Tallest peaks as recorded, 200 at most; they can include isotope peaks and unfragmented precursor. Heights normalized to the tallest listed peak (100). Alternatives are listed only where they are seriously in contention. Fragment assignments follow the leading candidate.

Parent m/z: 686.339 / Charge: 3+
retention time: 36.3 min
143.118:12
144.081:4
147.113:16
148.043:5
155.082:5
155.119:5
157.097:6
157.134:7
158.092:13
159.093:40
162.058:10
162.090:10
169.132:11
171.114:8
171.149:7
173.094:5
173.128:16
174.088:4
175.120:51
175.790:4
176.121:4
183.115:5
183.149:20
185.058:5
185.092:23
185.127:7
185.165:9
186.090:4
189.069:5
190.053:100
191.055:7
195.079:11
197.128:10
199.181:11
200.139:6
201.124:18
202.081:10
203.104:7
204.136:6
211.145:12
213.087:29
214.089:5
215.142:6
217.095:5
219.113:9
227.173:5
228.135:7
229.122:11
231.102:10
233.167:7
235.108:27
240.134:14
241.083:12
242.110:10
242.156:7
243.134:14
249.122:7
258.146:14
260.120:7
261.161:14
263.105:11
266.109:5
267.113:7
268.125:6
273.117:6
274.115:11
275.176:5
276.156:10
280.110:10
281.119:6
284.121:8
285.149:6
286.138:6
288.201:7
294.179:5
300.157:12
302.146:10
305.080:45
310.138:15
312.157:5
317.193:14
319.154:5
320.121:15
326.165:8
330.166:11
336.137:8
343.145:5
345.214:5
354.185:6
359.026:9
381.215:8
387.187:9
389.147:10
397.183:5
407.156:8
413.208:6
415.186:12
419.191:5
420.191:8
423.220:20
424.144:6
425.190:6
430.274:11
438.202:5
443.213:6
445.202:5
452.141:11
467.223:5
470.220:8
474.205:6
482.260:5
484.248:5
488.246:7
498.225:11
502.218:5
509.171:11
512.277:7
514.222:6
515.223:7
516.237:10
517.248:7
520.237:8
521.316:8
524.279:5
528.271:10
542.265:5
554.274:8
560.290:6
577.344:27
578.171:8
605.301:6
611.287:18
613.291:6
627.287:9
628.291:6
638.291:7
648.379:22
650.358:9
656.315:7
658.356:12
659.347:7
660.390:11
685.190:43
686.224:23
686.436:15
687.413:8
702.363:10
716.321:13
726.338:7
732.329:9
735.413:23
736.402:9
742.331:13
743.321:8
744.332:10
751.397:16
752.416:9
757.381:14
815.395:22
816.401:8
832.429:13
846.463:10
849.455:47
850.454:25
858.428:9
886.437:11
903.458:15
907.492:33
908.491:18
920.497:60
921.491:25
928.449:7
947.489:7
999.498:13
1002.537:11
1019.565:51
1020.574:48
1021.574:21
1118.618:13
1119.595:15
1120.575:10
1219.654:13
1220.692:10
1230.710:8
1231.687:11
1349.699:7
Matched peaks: [(175.120, "y1"), (317.193, "y3"), (430.274, "y4"), (577.344, "y5"), (648.379, "y6"), (735.413, "y7"), (849.455, "y8"), (920.497, "y9"), (1019.565, "y10"), (1118.618, "y11"), (1219.654, "y12"), (190.053, "b1"), (305.080, "b2"), (452.141, "b3"), (509.171, "b4"), (158.092, "y1-NH3"), (832.429, "y8-NH3"), (903.458, "y9-NH3"), (1002.537, "y10-NH3"), (241.083, "b2-CH4SO"), (162.058, "a1"), (240.134, "internal GSL-H2O"), (258.146, "internal GSL"), (273.117, "internal ANS"), (312.157, "internal SLE-H2O"), (320.121, "internal DFG"), (330.166, "internal SLE"), (387.187, "internal GSLE"), (407.156, "internal DFGS"), (191.055, "b1 isotope"), (850.454, "y8 isotope"), (1020.574, "y10 isotope"), (1021.574, "y10 2nd isotope")]
Suggested sequence: (+42.01)-M(+15.99)DFGSLETVVANSAFIAAR
Conf.: very high, 99%
Other candidates: none
Modifications: acetylation on the N-terminus and oxidation on M1
Elemental formula: C90H141N23O30S
Theoretical neutral mass: 2055.9935 Da
Explained intensity: 34%
Source protein: Rhodopsin kinase GRK1 (Grk1, Q9WVL4)
Position in protein: 1-19
Order not shown by the fragments: S5-E7

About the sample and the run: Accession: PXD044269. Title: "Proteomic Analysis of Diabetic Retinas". Taxon: Mus musculus. Retina lysates in T-PER, SDS-PAGE with lanes cut into 3 fractions, in-gel trypsin digestion; nano-LC on a C18 column coupled to a Q Exactive HF-X, top-18 data-dependent MS2. Conditions of this sample: strain: C57BL/6J; material: retina; extract: global proteome (no glycan enrichment). Enzymatic digestion was performed using trypsin. MS/MS fragmentation: HCD.